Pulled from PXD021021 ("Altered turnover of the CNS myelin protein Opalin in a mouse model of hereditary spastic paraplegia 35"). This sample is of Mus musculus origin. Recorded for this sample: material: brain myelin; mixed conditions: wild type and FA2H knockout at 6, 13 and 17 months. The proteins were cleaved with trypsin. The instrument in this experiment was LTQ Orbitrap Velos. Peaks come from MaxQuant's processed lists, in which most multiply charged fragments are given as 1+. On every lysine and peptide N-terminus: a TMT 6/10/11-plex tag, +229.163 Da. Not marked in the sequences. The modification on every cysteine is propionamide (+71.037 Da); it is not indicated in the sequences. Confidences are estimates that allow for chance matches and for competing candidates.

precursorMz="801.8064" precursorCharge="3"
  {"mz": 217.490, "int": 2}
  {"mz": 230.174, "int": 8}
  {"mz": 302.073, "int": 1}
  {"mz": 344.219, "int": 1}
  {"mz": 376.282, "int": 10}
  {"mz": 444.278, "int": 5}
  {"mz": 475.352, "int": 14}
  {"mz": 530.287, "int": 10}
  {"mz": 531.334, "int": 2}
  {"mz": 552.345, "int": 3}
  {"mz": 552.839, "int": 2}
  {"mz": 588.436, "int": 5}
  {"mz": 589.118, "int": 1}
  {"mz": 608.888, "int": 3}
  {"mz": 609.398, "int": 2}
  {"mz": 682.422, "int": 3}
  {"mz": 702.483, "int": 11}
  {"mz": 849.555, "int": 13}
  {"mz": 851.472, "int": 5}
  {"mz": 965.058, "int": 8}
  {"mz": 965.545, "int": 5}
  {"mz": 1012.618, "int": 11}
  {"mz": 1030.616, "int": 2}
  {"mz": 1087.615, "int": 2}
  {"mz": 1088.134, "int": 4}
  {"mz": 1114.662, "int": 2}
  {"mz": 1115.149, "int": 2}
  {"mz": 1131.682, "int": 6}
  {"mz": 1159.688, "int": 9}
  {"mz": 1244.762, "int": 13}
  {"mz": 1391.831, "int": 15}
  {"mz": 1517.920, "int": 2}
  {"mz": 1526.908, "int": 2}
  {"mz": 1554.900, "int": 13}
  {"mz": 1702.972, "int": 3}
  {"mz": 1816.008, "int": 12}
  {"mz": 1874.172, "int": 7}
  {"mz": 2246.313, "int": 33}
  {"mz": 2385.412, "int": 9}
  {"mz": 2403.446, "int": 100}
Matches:
1. NADKPFLFYFNIVK | 99%
Mods: only the fixed ones | Intensity explained: 76% | Cleavages seen: 11 of 13 | Protein match: Choline transporter-like protein 2 (Slc44a2, Q8BY89) | Precursor neutral mass: 2402.397 Da | Order not shown by the fragments: A2-D3, P5-F6
Annotated peaks:
376.28,y(1)
475.35,y(2)
588.44,y(3)
702.48,y(4)
849.56,y(5)
1012.62,y(6)
1159.69,y(7)
1874.17,y(11)
1030.62,y(13)++
344.22,b(1)
530.29,b(3)
444.28,b(4)++
1131.68,b(6)
1244.76,b(7)
1391.83,b(8)
1554.90,b(9)
1816.01,b(11)
965.06,b(12)++
1526.91,a(9)
2403.45,p
230.17,whole tag